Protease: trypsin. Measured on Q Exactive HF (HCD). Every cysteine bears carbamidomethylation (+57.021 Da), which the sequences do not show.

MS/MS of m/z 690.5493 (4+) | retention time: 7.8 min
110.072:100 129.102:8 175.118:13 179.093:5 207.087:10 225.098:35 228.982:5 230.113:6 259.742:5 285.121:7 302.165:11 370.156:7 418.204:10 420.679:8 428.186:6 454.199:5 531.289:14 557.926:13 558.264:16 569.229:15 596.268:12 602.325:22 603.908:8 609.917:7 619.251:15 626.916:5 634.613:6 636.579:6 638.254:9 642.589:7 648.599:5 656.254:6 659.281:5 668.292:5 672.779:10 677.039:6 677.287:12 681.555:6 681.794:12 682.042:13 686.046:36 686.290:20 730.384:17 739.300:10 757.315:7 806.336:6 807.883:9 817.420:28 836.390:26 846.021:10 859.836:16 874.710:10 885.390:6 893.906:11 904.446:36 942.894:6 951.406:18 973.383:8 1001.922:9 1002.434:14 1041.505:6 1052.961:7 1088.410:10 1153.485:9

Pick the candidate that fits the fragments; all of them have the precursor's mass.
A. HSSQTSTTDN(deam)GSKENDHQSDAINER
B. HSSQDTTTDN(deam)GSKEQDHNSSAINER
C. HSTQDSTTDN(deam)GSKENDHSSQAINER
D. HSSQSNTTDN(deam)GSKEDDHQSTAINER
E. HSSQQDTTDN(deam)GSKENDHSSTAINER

C, HSTQDSTTDN(deam)GSKENDHSSQAINER. The counts of b and y ions that match are 7 for A, 20 for B, 29 for C, 6 for D and 7 for E.

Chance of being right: 0.99
Interpreted peaks:
| m/z | ion |
|---|---|
| 110.072 | immonium H |
| 175.118 | y1 |
| 207.087 | b2-H2O |
| 225.098 | b2 |
| 230.113 | TQ internal |
| 285.121 | b5(2+) |
| 370.156 | b7-H2O(2+) |
| 418.204 | y3 |
| 420.679 | b8-H2O(2+) |
| 454.199 | b4 |
| 531.289 | y4 |
| 557.926 | y15(3+) |
| 558.264 | y15(3+) M+1 |
| 569.229 | b5 |
| 596.268 | y16(3+) |
| 602.325 | y5 |
| 619.251 | b17(3+) |
| 634.613 | y17(3+) |
| 638.254 | b6-H2O |
| 656.254 | b6 |
| 668.292 | y18(3+) |
| 686.046 | parent-H2O(4+) |
| 686.290 | parent-NH3(4+) |
| 730.384 | y6 |
| 739.300 | b7-H2O |
| 757.315 | b7 |
| 807.883 | y14(2+) |
| 817.420 | y7 |
| 836.390 | y15(2+) |
| 859.836 | b16(2+) |
| 874.710 | y24(3+) |
| 885.390 | y16-NH3(2+) |
| 893.906 | y16(2+) |
| 904.446 | y8 |
| 942.894 | y17-NH3(2+) |
| 951.406 | y17(2+) |
| 973.383 | b9 |
| 1001.922 | y18(2+) |
| 1041.505 | y9 |
| 1088.410 | b10 |
| 1153.485 | y21(2+) |